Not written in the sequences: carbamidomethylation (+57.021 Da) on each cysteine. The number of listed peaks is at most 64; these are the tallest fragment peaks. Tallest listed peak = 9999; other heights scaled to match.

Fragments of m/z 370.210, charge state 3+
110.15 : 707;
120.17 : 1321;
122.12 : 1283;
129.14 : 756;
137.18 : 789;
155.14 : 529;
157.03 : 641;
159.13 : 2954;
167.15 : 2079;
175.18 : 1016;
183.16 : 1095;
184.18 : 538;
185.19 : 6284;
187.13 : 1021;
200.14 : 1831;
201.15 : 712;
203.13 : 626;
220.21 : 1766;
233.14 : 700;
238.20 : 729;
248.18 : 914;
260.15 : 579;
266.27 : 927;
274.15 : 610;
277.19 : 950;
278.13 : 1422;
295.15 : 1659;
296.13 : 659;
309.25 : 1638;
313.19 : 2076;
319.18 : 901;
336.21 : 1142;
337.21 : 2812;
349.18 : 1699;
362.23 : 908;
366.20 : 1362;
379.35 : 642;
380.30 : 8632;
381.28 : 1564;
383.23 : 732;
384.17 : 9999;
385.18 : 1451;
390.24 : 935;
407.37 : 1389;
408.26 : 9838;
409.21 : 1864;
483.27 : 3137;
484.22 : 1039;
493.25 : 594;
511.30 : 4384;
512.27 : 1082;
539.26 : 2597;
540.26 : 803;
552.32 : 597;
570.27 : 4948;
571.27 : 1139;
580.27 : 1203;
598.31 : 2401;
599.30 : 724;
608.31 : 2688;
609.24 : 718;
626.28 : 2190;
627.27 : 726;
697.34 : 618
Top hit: R[+10.0083]VAAMSVAQR[+10.0083]
Assignment confidence: confident
Modifications: a heavy SILAC label on R1 and a heavy SILAC label on R10
Intensity explained: 57%
Taxon: Homo sapiens
Stretches of unproven order: R1-V2
Ions assigned:
110.15 : 707 ?;
120.17 : 1321 ?;
122.12 : 1283 ?;
129.14 : 756 ?;
137.18 : 789 ?;
155.14 : 529 ?;
157.03 : 641 y2++;
159.13 : 2954 ?;
167.15 : 2079 y1-H2O;
175.18 : 1016 ?;
183.16 : 1095 ?;
184.18 : 538 ?;
185.19 : 6284 y1;
187.13 : 1021 ?;
200.14 : 1831 ?;
201.15 : 712 ?;
203.13 : 626 ?;
220.21 : 1766 ?;
233.14 : 700 ?;
238.20 : 729 a2;
248.18 : 914 b2-H2O;
260.15 : 579 ?;
266.27 : 927 b2;
274.15 : 610 ?;
277.19 : 950 ?;
278.13 : 1422 ?;
295.15 : 1659 y2-H2O;
296.13 : 659 ?;
309.25 : 1638 a3;
313.19 : 2076 y2;
319.18 : 901 b3-H2O;
336.21 : 1142 ?;
337.21 : 2812 b3;
349.18 : 1699 ?;
362.23 : 908 ?;
366.20 : 1362 y3-H2O;
379.35 : 642 ?;
380.30 : 8632 ?;
381.28 : 1564 ?;
383.23 : 732 ?;
384.17 : 9999 y3;
385.18 : 1451 y3 isotope;
390.24 : 935 ?;
407.37 : 1389 ?;
408.26 : 9838 b4;
409.21 : 1864 b4 isotope;
483.27 : 3137 y4;
484.22 : 1039 y4 isotope;
493.25 : 594 ?;
511.30 : 4384 ?;
512.27 : 1082 ?;
539.26 : 2597 b5;
540.26 : 803 b5 isotope;
552.32 : 597 y5-H2O;
570.27 : 4948 y5;
571.27 : 1139 y5 isotope;
580.27 : 1203 ?;
598.31 : 2401 ?;
599.30 : 724 ?;
608.31 : 2688 b6-H2O;
609.24 : 718 b6-H2O isotope;
626.28 : 2190 b6;
627.27 : 726 b6 isotope;
697.34 : 618 ?

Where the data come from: The sample comes from Homo sapiens. Mass spectrometer: Orbitrap Fusion. Fragment tolerance: 0.5 m/z.